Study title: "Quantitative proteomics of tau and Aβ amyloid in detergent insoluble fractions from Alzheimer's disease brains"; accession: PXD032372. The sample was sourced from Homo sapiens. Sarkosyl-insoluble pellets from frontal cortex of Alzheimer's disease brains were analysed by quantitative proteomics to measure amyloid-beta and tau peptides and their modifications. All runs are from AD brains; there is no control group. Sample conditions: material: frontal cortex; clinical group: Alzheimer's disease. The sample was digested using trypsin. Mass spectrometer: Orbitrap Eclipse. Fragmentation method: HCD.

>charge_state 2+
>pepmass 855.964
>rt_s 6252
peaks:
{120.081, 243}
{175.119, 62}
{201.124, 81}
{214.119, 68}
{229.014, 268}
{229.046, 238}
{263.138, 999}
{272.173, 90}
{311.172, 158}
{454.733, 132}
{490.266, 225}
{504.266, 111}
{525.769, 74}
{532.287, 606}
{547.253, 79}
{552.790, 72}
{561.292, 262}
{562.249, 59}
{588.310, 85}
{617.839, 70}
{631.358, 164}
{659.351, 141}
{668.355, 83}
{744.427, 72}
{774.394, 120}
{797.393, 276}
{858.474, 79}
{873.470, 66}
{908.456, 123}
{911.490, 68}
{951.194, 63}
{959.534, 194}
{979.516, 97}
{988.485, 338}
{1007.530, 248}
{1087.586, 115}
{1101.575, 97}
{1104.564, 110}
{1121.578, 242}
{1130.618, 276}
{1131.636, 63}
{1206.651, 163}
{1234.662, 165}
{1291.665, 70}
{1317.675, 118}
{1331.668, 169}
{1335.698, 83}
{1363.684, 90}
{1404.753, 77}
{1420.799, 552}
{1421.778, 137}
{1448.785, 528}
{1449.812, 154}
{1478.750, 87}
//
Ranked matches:
  AAAPDRTNPLNITLPF (0.99)
Molecular formula: C77H123N21O23
Bond coverage: 8 of 15
Species: Homo sapiens
Neutral mass: 1709.913 Da
Order not shown by the fragments: D5-N8, P9-L10, P15-F16
Fragment annotation: F immonium (120.081), b3 (214.119), y2 (263.138), b4 (311.172), b10 2+ (504.266), b11 2+ (561.292), b12 2+ (617.839), b13-H2O 2+ (659.351), b13 2+ (668.355), b8 (797.393), b10 (1007.530), b11-NH3 (1104.564), b11 (1121.578), b12 (1234.662), b13-H2O (1317.675), b13 (1335.698), a14 (1420.799), b14 (1448.785)